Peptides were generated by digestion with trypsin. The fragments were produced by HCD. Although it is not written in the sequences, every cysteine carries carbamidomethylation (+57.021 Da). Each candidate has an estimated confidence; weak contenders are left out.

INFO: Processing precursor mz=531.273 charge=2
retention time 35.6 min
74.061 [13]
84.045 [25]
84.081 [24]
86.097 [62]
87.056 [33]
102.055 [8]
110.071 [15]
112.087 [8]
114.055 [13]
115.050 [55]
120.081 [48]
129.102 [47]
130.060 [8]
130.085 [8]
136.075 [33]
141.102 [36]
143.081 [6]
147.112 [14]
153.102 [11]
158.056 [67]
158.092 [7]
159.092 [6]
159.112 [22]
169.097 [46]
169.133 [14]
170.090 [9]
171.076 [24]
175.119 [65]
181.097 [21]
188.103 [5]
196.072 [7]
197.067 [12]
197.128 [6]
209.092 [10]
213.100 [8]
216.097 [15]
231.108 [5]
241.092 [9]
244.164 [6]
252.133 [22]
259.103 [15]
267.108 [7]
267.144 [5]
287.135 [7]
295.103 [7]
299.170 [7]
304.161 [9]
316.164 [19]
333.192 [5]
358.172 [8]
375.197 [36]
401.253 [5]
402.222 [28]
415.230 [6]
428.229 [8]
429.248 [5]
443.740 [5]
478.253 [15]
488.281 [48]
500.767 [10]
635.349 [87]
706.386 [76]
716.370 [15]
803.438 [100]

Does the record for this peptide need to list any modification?
Yes, it is modified: carbamylation on the N-terminus.

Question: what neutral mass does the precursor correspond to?
1060.531 Da, the result of (m/z minus 1.00728) times 2.

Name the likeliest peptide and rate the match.
[+43.0058]-NTPAFLAER
Posterior probability: 99%
Other contenders: -

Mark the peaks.
803.44 → y7
635.35 → y5
706.39 → y6
158.06 → b1
175.12 → y1
86.10 → immonium L/I
120.08 → immonium F
488.28 → y4
169.10 → internal PA
375.20 → y3
141.10 → internal PA-CO
87.06 → immonium N
402.22 → y7²⁺
84.05 → immonium E-H2O
316.16 → internal PAF
259.10 → b2
74.06 → immonium T
241.09 → b2-H2O
304.16 → y2
130.06 → a1
112.09 → immonium R-NH3
102.06 → immonium E
358.17 → y3-NH3
158.09 → y1-NH3
287.14 → y2-NH3
429.25 → internal PAFL
231.11 → a2
443.74 → y8-H2O²⁺

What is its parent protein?
Annexin A3 (ANXA3, P12429), residues 249 to 257.

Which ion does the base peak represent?
Peak at m/z 803.438, assigned y7: the last 7 residues (PAFLAER), charge 1+.

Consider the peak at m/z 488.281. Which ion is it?
m/z 488.281 is due to y4, that is, the last 4 residues (LAER), charge 1+.